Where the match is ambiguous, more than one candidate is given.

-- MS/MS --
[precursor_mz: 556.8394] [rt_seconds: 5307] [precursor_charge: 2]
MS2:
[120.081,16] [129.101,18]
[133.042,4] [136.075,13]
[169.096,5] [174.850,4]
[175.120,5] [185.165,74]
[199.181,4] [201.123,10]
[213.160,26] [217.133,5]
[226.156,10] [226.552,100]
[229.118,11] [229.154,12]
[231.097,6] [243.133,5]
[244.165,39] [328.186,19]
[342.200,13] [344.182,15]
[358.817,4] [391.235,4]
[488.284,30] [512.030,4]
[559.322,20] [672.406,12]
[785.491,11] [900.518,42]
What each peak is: 244.165 is y2, 391.235 is y3, 488.284 is y4, 559.322 is y5, 672.406 is y6, 785.491 is y7, 900.518 is y8, 213.160 is b2, 328.186 is b3, 129.101 is y1-H2O, 226.156 is y2-H2O, 185.165 is a2, 169.096 is int. AP, 201.123 is int. ID-CO, 229.118 is int. ID, 342.200 is int. IDL, 120.081 is immonium F
Best match: VIDLLAPFPK - 99%
Formula: C55H89N11O13 | Monoisotopic mass: 1111.6641 Da | Mass error: +0.1 ppm | Intensity explained: 66% | Backbone bonds with an ion: 7 of 9 | Source protein: ATP synthase subunit beta (atpD, A0ABX5QTU6) | Location: 138-147 | Taxon: Fervidobacterium changbaicum | Neutral mass: 1111.664 Da | Order taken from the database: V1-I2, P9-K10

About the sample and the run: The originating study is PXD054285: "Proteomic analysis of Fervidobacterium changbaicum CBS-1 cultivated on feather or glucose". organism=Fervidobacterium changbaicum. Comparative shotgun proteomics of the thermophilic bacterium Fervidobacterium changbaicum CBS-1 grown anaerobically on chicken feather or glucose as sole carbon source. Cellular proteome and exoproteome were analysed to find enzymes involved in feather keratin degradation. Conditions of this sample: strain: CBS-1; genome: CP026721. Digest: trypsin. Tandem mass spectra were obtained on Orbitrap Exploris 480.